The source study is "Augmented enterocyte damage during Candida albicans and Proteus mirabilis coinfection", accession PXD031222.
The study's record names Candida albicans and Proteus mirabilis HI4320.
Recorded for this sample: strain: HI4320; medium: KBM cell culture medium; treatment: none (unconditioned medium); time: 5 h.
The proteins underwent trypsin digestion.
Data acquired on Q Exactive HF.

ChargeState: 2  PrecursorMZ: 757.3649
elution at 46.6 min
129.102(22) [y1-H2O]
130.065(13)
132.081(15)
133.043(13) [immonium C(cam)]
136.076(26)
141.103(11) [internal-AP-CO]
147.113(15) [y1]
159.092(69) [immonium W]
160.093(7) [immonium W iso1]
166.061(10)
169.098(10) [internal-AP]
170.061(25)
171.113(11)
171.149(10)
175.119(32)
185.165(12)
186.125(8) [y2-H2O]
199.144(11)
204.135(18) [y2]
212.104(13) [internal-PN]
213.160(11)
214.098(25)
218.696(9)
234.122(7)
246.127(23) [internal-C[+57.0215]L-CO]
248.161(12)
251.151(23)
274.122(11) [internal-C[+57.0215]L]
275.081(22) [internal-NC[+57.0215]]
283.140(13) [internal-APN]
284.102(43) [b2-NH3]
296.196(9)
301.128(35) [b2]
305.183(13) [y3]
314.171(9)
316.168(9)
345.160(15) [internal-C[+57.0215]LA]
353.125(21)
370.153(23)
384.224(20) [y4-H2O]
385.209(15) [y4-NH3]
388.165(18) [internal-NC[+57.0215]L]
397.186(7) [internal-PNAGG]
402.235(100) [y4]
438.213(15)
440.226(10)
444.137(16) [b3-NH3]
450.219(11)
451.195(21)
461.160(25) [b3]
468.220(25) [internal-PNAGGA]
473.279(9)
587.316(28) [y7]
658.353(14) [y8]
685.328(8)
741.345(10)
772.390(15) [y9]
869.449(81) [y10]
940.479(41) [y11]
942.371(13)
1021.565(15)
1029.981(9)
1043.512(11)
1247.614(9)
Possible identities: {"WNC[+57.0215]LAPNAGGAPTGK": "99%"}
Monoisotopic mass: 1512.7143 Da | Share of listed intensity explained: 62% | Bonds covered: 11 of 14 | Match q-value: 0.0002 | Protein: Superoxide dismutase (sodB, B4EWM7) | Position in protein: 78-92 | Protein's organism: Proteus mirabilis | Neutral mass: 1512.715 Da | Specificity: one end was not made by the enzyme | Order taken from the database: W1-N2, G9-A11